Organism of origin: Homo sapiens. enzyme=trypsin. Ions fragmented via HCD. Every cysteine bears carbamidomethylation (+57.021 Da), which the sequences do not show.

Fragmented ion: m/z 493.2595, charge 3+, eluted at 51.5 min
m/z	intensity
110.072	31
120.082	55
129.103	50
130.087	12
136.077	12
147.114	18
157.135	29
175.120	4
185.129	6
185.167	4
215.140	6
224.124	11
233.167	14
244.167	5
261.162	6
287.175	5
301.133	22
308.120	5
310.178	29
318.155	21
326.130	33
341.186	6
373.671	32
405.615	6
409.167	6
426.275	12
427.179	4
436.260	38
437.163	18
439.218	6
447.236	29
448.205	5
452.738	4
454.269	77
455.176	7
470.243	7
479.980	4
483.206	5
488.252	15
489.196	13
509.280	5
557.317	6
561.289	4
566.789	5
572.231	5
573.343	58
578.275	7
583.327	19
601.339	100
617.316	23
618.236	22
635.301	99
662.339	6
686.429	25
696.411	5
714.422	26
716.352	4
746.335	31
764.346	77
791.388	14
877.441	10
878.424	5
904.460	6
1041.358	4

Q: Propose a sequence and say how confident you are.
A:
* [Gln->pyro-Glu]-QTKLFLEGMHYK, confident, 99%

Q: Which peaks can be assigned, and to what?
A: [(110.072, "immonium H"), (120.082, "immonium F"), (129.103, "y1-H2O"), (130.087, "y1-NH3"), (136.077, "immonium Y"), (147.114, "y1"), (224.124, "y3 2+"), (233.167, "LF-CO internal"), (261.162, "LF internal"), (301.133, "HY internal"), (310.178, "y2"), (318.155, "y5 2+"), (326.130, "GMH internal"), (341.186, "b3"), (373.671, "y6-H2O 2+"), (426.275, "a4"), (436.260, "b4-H2O"), (439.218, "y7 2+"), (447.236, "y3"), (454.269, "b4"), (455.176, "EGMH internal"), (489.196, "GMHY internal"), (573.343, "a5"), (578.275, "y4"), (583.327, "b5-H2O"), (601.339, "b5"), (635.301, "y5"), (686.429, "a6"), (696.411, "b6-H2O"), (714.422, "b6"), (746.335, "y6-H2O"), (764.346, "y6")]

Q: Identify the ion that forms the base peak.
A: Ion b5 is the peak at m/z 601.339: the first 5 residues (QTKLF), charge 1+.

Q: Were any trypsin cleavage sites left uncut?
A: 1, C-terminal to K3.

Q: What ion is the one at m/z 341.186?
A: m/z 341.186 represents b3, namely the first 3 residues (QTK), charge 1+.

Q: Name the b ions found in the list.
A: b3, b4, b5 and b6.